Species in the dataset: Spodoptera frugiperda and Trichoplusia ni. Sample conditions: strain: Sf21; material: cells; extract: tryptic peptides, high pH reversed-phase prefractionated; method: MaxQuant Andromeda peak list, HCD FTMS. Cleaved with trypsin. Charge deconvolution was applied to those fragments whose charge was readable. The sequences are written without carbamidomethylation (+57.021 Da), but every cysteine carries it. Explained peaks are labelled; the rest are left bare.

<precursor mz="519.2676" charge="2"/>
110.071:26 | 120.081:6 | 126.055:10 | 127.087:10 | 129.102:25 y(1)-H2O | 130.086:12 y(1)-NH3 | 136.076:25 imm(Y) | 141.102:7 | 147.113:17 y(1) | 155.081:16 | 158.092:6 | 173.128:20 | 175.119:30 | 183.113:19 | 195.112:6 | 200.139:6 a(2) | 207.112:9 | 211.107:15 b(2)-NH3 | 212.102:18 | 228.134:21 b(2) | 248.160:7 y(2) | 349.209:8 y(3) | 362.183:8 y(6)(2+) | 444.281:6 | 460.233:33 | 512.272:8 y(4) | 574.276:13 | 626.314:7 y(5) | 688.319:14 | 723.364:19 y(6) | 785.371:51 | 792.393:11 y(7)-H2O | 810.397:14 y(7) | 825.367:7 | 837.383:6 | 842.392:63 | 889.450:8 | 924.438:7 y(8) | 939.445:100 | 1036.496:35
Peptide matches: {"LNSPNYTTK": "99%"}
Formula: C45H72N12O16 | Calculated mass: 1036.5189 Da | Precursor mass error: +1.7 ppm | Intensity explained: 29% | Cleavages seen: 8 of 8 | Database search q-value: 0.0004